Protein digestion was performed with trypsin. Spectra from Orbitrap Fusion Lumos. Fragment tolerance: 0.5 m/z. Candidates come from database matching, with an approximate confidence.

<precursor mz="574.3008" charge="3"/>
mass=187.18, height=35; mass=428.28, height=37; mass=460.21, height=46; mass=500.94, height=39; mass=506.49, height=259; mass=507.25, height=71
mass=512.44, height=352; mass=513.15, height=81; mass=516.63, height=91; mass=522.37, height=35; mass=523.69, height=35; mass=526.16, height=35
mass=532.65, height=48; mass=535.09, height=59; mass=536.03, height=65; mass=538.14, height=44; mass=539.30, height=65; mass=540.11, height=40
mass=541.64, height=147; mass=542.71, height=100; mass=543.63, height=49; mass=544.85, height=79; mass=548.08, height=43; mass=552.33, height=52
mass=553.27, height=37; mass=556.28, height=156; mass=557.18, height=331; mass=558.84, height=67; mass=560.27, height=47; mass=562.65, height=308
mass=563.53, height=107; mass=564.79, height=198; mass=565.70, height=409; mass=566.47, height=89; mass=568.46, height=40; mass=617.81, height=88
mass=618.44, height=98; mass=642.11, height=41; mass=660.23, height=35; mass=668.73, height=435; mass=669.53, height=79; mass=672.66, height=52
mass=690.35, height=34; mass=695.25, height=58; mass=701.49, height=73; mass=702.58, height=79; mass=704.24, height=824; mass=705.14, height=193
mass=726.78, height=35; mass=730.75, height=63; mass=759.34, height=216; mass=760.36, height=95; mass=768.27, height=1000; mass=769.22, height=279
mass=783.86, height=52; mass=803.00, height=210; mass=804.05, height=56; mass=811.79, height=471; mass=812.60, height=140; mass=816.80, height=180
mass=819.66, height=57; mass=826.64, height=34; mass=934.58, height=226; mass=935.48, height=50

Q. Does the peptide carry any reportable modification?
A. No.

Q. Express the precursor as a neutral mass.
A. 1719.881 Da = 3 × (m/z − 1.00728).

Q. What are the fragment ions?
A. 187.18 [b2], 512.44 [y14 3+], 541.64 [y15 3+], 552.33 [b11 2+], 556.28 [b6-H2O], 557.18 [b6-NH3], 617.81 [y11 2+], 618.44 [y5], 668.73 [y12 2+], 704.24 [y13 2+], 768.27 [y14 2+], 811.79 [y15 2+]

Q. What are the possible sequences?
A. VSQATSSVSQKPSTWK, high, 99%

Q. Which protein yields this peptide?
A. MICOS complex subunit MIC60 (SELMODRAFT_443125, D8RYS8), residues 177 to 192; number of other genes with the same peptide: 1.

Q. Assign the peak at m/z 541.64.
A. Peak at m/z 541.64, assigned y15 3+: the last 15 residues (SQATSSVSQKPSTWK), charge 3+.